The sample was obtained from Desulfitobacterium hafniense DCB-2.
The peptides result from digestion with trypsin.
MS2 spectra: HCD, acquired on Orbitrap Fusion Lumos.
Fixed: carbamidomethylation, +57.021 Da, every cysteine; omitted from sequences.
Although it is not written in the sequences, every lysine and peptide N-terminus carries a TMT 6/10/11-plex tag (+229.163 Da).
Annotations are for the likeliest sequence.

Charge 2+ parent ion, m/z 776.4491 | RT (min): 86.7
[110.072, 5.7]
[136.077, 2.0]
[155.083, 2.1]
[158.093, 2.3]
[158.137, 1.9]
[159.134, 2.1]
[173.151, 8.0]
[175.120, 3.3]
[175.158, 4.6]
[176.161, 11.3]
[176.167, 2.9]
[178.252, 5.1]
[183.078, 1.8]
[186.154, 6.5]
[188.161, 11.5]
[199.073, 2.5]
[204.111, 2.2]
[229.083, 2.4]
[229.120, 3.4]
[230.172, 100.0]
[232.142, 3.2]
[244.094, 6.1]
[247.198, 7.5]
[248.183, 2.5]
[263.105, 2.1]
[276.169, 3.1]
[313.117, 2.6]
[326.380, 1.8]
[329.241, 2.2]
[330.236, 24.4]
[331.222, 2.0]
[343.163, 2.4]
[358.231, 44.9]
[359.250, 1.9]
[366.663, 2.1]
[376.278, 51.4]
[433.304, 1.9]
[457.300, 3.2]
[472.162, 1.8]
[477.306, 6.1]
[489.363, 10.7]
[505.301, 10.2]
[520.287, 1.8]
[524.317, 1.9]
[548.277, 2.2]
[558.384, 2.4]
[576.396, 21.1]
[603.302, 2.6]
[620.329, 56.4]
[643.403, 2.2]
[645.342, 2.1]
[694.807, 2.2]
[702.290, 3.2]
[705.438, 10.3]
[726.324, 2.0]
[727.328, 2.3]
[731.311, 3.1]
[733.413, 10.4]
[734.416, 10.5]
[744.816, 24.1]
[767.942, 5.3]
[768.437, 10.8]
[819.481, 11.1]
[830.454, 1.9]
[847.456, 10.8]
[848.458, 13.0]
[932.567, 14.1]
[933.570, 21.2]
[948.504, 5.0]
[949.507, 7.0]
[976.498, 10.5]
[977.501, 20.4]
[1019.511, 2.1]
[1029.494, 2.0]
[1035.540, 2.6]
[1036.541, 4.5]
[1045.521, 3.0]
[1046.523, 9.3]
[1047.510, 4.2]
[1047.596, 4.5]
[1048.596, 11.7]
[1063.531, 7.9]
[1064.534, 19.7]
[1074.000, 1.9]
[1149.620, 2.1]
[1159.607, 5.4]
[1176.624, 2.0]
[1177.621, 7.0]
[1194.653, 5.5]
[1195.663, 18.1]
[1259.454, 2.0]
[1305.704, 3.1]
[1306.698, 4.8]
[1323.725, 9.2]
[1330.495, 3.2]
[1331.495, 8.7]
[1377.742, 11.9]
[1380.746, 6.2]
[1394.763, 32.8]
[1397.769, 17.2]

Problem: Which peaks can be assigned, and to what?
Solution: 376.278 -> y1; 489.363 -> y2; 576.396 -> y3; 705.438 -> y4; 819.481 -> y5; 932.567 -> y6; 1047.596 -> y7; 358.231 -> b1; 505.301 -> b2; 620.329 -> b3; 733.413 -> b4; 847.456 -> b5; 976.498 -> b6; 1063.531 -> b7; 1176.624 -> b8; 359.250 -> y1-NH3; 558.384 -> y3-H2O; 603.302 -> b3-NH3; 1045.521 -> b7-H2O; 330.236 -> a1; 477.306 -> a2; 948.504 -> a6; 1035.540 -> a7; 767.942 -> precursor-NH3 2+; 343.163 -> int. DLN; 230.172 -> intact tag

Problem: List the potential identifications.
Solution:
1. QFDLNESIK (firm, 99%)